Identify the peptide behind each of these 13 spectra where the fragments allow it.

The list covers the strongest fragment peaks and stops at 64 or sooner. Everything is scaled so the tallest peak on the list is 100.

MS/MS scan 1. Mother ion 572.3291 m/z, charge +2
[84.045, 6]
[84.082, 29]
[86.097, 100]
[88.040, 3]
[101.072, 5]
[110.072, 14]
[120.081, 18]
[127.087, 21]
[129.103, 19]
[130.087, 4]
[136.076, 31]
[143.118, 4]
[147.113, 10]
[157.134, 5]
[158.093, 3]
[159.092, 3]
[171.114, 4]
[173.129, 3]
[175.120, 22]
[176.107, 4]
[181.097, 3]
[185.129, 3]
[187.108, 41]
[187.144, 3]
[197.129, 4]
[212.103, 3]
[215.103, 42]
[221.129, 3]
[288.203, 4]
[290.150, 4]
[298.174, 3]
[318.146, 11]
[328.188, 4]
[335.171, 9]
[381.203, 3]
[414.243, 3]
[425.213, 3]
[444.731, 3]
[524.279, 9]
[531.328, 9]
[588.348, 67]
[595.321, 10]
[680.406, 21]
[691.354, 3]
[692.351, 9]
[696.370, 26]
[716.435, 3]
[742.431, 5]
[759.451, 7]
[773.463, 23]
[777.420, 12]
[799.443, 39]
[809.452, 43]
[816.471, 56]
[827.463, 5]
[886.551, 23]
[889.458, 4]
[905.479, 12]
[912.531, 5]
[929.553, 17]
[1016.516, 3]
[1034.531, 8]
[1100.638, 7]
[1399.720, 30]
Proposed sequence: DVIGK[Carbamyl]GGSVIR
Reliability: strong, 90%
Fragment annotation: 86.097: L/I immonium | 588.348: y6 | 816.471: y8 | 215.103: b2 | 187.108: a2 | 799.443: y8-NH3 | 175.120: y1 | 929.553: y9 | 595.321: b6-H2O | 531.328: y5 | 759.451: y7 | 912.531: y9-NH3 | 288.203: y2 | 328.188: b3 | 171.114: IG internal | 143.118: IG-CO internal | 88.040: a1 | 158.093: y1-NH3

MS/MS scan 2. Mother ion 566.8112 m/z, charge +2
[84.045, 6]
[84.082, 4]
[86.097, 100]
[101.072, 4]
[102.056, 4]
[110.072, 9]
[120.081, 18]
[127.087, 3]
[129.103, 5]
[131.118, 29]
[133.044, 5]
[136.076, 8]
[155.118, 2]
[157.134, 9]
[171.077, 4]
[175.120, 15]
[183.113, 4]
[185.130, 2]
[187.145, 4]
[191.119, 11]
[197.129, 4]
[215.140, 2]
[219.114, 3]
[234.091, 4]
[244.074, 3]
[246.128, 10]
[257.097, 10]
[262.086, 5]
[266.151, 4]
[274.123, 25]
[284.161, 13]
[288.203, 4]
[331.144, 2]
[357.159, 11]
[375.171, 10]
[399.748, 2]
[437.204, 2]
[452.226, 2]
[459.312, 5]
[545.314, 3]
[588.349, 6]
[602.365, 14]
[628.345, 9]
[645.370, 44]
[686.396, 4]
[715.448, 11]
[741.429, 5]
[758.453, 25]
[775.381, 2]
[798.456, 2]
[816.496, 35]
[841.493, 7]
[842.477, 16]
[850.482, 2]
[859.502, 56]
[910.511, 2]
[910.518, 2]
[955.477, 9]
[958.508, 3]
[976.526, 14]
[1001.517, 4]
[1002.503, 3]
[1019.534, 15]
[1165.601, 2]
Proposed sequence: IC[Carbamidomethyl]TLGEK[Carbamyl]LR
Reliability: strong, 90%
Fragment annotation: 86.097: L/I immonium | 859.502: y7 | 645.370: y5 | 274.123: b2 | 758.453: y6 | 842.477: y7-NH3 | 175.120: y1 | 1019.534: y8 | 357.159: b3-H2O | 246.128: a2 | 375.171: b3 | 628.345: y5-NH3 | 841.493: y7-H2O | 84.045: E-H2O immonium | 588.349: y4 | 741.429: y6-NH3 | 133.044: C(cam) immonium | 262.086: C[Carbamidomethyl]T internal | 197.129: TL-H2O internal | 187.145: TL-CO internal | 288.203: y2 | 234.091: C[Carbamidomethyl]T-CO internal | 1001.517: y8-H2O | 102.056: E immonium | 1002.503: y8-NH3 | 244.074: C[Carbamidomethyl]T-H2O internal | 958.508: b8 | 215.140: TL internal

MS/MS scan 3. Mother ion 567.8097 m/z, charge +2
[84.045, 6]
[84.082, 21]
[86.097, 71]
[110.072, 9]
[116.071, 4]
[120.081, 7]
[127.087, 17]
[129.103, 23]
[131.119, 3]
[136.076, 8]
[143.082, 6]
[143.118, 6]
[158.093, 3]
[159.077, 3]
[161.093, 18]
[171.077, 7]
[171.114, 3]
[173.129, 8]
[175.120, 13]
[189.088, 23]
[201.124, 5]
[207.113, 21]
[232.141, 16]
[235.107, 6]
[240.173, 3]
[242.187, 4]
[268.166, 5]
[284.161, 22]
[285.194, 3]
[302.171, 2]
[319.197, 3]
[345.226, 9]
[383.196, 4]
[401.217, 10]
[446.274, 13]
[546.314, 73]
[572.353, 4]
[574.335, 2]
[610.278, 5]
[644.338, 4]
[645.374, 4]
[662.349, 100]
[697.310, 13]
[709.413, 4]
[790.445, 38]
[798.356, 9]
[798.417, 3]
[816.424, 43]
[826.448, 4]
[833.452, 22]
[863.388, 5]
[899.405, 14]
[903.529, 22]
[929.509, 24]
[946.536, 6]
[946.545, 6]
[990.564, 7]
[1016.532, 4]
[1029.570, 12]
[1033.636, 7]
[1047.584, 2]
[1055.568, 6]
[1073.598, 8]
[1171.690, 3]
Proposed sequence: TSLK[Carbamyl]DTTIGR
Reliability: strong, 90%
Fragment annotation: 662.349: y6 | 86.097: L/I immonium | 816.424: y7-NH3 | 929.509: y8-NH3 | 189.088: b2 | 833.452: y7 | 284.161: b3-H2O | 161.093: a2 | 232.141: y2 | 446.274: y4 | 175.120: y1 | 345.226: y3 | 173.129: SL-CO internal | 171.077: b2-H2O | 143.118: IG-CO internal | 946.536: y8 | 201.124: SL internal | 644.338: y6-H2O | 1016.532: y9-NH3 | 285.194: LK[Carbamyl] internal | 158.093: y1-NH3 | 171.114: IG internal | 302.171: b3

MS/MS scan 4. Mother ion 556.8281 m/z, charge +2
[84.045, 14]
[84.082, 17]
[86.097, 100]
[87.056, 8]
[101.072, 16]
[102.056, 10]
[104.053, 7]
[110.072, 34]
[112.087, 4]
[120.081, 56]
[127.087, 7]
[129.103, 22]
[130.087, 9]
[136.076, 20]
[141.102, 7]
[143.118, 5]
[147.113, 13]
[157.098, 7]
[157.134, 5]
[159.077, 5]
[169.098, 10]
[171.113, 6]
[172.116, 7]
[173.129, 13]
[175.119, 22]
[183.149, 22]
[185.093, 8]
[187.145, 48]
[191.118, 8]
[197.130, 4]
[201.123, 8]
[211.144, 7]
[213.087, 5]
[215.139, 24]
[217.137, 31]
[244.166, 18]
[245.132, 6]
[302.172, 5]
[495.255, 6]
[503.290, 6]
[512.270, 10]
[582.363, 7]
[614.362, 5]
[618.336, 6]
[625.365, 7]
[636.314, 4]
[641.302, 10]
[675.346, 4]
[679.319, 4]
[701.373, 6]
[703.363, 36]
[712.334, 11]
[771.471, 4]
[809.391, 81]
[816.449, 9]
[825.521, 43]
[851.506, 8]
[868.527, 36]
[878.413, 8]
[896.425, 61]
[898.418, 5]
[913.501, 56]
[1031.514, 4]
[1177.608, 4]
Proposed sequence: MLPATK[Carbamyl]AIPK
Reliability: weak, 40%
Fragment annotation: 86.097: L/I immonium | 868.527: y8 | 217.137: a2 | 129.103: y1-H2O | 244.166: y2 | 84.082: K-NH3 immonium | 147.113: y1 | 130.087: y1-NH3 | 851.506: y8-NH3 | 625.365: PATK[Carbamyl]AI internal | 104.053: M immonium | 582.363: y5-NH3 | 245.132: b2 | 771.471: y7

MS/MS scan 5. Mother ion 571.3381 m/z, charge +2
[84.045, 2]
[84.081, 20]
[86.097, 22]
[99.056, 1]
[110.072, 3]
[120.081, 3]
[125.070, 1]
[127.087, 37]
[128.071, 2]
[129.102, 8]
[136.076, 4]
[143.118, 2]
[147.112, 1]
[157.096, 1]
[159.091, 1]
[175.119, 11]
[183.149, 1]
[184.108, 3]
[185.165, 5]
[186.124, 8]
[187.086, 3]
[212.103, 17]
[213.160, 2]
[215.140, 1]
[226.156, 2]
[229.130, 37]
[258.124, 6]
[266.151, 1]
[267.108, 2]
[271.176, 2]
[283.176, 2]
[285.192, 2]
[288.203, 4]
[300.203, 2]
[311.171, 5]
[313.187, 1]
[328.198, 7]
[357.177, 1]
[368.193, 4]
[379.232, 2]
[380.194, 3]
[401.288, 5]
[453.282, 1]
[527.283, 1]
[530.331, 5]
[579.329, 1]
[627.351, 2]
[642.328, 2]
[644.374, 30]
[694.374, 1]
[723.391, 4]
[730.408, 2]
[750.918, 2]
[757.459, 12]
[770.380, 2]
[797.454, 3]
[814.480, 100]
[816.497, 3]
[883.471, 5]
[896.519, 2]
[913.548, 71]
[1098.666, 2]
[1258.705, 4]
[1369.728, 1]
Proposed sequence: GK[Carbamyl]VGINELLR
Reliability: strong, 85%
Fragment annotation: 814.480: y7 | 913.548: y8 | 229.130: b2 | 644.374: y5 | 86.097: L/I immonium | 212.103: b2-NH3 | 757.459: y6 | 175.119: y1 | 129.102: VG-CO internal | 328.198: b3 | 530.331: y4 | 311.171: b3-NH3 | 401.288: y3 | 288.203: y2 | 368.193: b4-NH3 | 797.454: y7-NH3 | 300.203: a3 | 627.351: y5-NH3 | 896.519: y8-NH3 | 84.045: E-H2O immonium | 271.176: y2-NH3 | 379.232: y6++ | 357.177: INE internal | 157.096: VG internal

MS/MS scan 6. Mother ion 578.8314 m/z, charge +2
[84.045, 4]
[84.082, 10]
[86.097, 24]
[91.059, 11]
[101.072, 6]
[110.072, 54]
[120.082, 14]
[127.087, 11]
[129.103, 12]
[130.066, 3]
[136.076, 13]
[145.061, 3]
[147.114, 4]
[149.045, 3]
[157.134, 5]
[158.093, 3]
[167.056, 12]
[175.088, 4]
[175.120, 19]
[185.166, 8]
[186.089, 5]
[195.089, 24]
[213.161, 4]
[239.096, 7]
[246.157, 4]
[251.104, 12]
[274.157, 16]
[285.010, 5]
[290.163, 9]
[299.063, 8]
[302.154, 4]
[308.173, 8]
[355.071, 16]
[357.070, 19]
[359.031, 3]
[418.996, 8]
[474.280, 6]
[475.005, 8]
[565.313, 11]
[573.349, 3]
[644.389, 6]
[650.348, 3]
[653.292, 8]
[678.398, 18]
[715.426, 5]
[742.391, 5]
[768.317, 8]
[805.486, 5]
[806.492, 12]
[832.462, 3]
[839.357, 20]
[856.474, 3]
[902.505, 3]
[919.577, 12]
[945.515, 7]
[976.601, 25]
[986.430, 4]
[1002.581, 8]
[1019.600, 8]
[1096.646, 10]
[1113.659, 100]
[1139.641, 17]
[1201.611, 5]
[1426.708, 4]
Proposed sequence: HGLK[Carbamyl]LYVQR
Reliability: strong, 90%
Fragment annotation: 110.072: H immonium | 195.089: b2 | 86.097: L/I immonium | 175.120: y1 | 678.398: y5 | 136.076: Y immonium | 565.313: y4 | 290.163: b3-H2O | 1019.600: y8 | 1002.581: y8-NH3 | 308.173: b3 | 101.072: Q immonium | 84.045: Q-NH3 immonium | 158.093: y1-NH3

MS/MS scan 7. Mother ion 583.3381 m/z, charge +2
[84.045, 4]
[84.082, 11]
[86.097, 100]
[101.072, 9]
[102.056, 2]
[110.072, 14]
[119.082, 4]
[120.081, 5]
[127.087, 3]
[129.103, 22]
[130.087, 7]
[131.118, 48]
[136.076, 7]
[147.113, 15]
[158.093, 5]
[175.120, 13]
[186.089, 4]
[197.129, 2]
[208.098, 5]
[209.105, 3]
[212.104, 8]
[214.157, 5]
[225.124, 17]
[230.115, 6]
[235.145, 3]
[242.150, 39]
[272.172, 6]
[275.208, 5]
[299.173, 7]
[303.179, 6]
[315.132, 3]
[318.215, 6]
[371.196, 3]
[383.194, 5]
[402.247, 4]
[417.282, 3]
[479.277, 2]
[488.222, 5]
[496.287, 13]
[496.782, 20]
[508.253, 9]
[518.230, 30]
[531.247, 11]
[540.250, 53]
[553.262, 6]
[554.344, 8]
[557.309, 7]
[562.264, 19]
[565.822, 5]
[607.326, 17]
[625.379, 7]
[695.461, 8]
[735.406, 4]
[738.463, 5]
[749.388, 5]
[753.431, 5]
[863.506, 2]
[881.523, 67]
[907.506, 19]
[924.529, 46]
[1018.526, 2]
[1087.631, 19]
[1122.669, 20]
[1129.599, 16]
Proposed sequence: LQGEIAHVK[Carbamyl]K
Reliability: strong, 85%
Fragment annotation: 86.097: L/I immonium | 924.529: y8 | 242.150: b2 | 129.103: y1-H2O | 907.506: y8-NH3 | 225.124: b2-NH3 | 147.113: y1 | 110.072: H immonium | 84.082: K-NH3 immonium | 101.072: Q immonium | 554.344: y4 | 299.173: b3 | 130.087: y1-NH3 | 625.379: y5 | 318.215: y2 | 749.388: b7 | 738.463: y6 | 214.157: a2 | 84.045: E-H2O immonium | 315.132: QGE internal | 417.282: y3 | 371.196: GEIA internal | 102.056: E immonium | 479.277: AHVK[Carbamyl] internal

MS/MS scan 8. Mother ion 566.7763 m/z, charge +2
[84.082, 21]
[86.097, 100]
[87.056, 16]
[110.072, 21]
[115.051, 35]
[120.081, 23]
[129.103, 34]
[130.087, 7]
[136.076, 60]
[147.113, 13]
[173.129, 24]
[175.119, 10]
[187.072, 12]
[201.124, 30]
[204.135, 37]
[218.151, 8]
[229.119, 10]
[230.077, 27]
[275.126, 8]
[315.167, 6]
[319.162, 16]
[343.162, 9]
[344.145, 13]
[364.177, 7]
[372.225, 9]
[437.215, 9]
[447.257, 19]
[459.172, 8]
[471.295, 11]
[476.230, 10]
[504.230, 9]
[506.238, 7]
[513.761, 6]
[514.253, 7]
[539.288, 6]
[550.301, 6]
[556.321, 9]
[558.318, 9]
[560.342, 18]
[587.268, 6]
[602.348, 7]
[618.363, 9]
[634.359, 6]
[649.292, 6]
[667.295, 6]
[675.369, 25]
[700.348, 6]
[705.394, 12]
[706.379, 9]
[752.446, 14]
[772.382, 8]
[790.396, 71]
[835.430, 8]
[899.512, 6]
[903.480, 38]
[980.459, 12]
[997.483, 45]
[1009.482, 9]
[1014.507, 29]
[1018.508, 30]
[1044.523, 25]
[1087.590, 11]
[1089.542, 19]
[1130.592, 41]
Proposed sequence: [Carbamyl]-ADLDDIKDGK
Reliability: strong, 85%
Fragment annotation: 86.097: L/I immonium | 790.396: y7 | 903.480: y8 | 204.135: y2 | 115.051: b1 | 129.103: y1-H2O | 201.124: DL-CO internal | 1018.508: y9 | 230.077: b2 | 675.369: y6 | 84.082: K-NH3 immonium | 447.257: y4 | 560.342: y5 | 87.056: a1 | 319.162: y3 | 344.145: DLD internal | 147.113: y1 | 229.119: DL internal | 343.162: b3 | 772.382: y7-H2O | 459.172: DLDD internal | 130.087: y1-NH3 | 315.167: a3

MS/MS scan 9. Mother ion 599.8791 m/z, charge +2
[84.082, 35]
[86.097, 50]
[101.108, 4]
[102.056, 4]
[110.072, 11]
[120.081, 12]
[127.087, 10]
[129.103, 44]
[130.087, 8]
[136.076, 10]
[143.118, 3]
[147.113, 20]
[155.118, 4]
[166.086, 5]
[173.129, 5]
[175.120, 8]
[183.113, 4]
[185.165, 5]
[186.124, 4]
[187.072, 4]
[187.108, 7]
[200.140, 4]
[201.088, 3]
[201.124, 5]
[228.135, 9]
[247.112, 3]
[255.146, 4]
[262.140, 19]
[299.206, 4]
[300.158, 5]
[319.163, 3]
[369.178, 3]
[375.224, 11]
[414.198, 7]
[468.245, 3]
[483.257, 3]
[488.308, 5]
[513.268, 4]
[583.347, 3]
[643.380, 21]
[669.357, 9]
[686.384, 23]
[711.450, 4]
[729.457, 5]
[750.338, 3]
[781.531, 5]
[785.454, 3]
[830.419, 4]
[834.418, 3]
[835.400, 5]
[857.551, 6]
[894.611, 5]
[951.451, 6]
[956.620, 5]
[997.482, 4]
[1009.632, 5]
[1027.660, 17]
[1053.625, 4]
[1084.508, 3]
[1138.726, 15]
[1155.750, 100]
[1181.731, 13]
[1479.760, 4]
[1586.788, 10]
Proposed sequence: K[Carbamyl]AVKQLLLDK
Reliability: moderate, 80%
Also possible: KAVK[Carbamyl]QLLLDK - very weak, 10%
The site of the modification is ambiguous.
Fragment annotation under the best match: 86.097: L/I immonium | 129.103: y1-H2O | 84.082: K-NH3 immonium | 147.113: y1 | 262.140: y2 | 1027.660: y9 | 375.224: y3 | 130.087: y1-NH3 | 857.551: y7 | 729.457: y6 | 1009.632: y9-H2O | 956.620: y8 | 488.308: y4 | 101.108: K immonium | 711.450: b6 | 299.206: AVK internal

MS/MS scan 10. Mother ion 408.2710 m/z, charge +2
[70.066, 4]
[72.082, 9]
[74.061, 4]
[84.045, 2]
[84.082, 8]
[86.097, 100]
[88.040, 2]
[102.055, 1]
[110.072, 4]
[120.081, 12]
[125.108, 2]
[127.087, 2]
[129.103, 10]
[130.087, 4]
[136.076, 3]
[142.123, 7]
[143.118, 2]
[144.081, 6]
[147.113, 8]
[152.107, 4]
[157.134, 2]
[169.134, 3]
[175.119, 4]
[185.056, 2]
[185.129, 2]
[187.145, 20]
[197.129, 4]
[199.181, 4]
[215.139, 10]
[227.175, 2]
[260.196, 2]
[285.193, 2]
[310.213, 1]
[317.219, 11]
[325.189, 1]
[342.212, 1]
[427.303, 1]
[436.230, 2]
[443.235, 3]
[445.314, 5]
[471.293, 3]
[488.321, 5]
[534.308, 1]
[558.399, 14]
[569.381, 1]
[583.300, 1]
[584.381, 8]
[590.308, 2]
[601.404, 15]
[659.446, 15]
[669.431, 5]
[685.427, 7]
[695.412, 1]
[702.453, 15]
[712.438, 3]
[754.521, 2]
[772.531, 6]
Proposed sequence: LTLK[Carbamyl]GLK
Reliability: strong, 90%
Fragment annotation: 86.097: L/I immonium | 187.145: a2 | 702.453: y6 | 601.404: y5 | 317.219: y3 | 215.139: b2 | 129.103: y1-H2O | 84.082: K-NH3 immonium | 147.113: y1 | 584.381: y5-NH3 | 685.427: y6-NH3 | 669.431: b6 | 488.321: y4 | 74.061: T immonium | 130.087: y1-NH3 | 197.129: b2-H2O | 471.293: y4-NH3 | 260.196: y2 | 285.193: LK[Carbamyl] internal | 342.212: LK[Carbamyl]G internal | 310.213: b3-H2O

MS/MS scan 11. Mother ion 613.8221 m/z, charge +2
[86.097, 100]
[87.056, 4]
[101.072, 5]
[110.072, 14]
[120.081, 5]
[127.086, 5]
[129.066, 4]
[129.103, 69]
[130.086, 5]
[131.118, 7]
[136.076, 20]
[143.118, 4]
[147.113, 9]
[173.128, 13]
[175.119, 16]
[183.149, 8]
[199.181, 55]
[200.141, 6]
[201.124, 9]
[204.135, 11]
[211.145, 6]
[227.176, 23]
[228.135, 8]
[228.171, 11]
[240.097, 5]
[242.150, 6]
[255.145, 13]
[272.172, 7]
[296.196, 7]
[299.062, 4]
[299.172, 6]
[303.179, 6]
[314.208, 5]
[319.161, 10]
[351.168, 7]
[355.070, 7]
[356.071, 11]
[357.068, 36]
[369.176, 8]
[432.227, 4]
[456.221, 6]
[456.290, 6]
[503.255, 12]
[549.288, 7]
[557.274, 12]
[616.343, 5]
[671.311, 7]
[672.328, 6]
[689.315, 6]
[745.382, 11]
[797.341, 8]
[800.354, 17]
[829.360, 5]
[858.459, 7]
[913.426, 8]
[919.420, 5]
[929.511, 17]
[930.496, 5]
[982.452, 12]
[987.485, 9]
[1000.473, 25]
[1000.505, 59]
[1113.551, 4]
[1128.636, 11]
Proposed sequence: LLSLENTHN[Deamidated]GK
Reliability: very strong, 99%
Fragment annotation: 86.097: L/I immonium | 129.103: y1-H2O | 199.181: a2 | 1000.473: y9 | 227.176: b2 | 800.354: y7 | 110.072: H immonium | 173.128: LS-CO internal | 982.452: y9-H2O | 503.255: b9-H2O++ | 557.274: y5 | 204.135: y2 | 319.161: y3 | 147.113: y1 | 201.124: LS internal | 671.311: y6 | 296.196: b3-H2O | 456.221: y4 | 130.086: y1-NH3 | 314.208: b3 | 87.056: N immonium | 1113.551: y10

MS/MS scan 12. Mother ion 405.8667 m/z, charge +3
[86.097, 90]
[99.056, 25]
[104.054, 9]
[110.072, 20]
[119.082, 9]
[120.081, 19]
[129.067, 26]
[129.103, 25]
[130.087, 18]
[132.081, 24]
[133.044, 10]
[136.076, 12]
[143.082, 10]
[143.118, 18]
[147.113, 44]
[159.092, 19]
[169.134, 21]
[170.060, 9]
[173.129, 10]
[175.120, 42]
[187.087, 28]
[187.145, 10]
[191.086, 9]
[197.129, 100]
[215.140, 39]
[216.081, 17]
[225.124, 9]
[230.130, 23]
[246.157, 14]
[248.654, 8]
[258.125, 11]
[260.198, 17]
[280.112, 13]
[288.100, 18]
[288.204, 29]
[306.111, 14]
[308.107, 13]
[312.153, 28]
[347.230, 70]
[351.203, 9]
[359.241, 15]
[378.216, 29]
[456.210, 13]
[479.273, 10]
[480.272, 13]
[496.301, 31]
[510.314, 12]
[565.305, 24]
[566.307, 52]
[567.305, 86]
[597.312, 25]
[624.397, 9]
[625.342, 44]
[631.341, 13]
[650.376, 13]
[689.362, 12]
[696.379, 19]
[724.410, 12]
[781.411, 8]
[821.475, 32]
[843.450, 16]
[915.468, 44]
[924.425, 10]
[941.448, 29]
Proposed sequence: unidentified

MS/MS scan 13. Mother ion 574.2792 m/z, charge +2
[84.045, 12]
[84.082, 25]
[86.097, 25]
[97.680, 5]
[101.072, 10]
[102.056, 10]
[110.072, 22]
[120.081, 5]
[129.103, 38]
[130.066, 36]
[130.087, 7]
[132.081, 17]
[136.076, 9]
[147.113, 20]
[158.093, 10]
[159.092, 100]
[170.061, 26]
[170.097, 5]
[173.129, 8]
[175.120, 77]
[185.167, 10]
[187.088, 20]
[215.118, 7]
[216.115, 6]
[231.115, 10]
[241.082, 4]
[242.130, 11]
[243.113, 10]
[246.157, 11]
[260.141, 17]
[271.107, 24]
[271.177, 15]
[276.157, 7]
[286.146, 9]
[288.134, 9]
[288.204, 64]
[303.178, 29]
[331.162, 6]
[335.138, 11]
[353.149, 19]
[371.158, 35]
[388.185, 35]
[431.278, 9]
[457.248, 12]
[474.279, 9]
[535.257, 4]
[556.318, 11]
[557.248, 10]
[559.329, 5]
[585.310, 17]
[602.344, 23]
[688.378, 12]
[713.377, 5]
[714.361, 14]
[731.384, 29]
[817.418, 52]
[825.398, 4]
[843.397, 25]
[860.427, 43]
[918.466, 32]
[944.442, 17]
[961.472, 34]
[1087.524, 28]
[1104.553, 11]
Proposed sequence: WTEEQK[Carbamyl]QR
Reliability: strong, 90%
Fragment annotation: 159.092: W immonium | 175.120: y1 | 860.427: y6 | 961.472: y7 | 303.178: y2 | 731.384: y5 | 843.397: y6-NH3 | 602.344: y4 | 585.310: y4-NH3 | 260.141: a2 | 944.442: y7-NH3 | 714.361: y5-NH3 | 457.248: y3-NH3 | 84.045: E-H2O immonium | 101.072: Q immonium | 102.056: E immonium | 158.093: y1-NH3 | 474.279: y3 | 288.134: b2 | 713.377: y5-H2O

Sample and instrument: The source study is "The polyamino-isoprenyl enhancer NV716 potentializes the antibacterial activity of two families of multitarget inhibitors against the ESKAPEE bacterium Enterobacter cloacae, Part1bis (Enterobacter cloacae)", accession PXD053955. Organism of origin: Enterobacter cloacae. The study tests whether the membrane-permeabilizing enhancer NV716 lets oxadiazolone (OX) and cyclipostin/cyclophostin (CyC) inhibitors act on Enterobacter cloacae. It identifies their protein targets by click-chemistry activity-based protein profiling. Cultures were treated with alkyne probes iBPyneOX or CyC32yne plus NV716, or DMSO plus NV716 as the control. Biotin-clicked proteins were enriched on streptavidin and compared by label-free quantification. Proteins were digested with trypsin. Mass spectrometer used: Q Exactive Plus. Where isotope peaks gave a fragment's charge, it was converted to its singly charged m/z.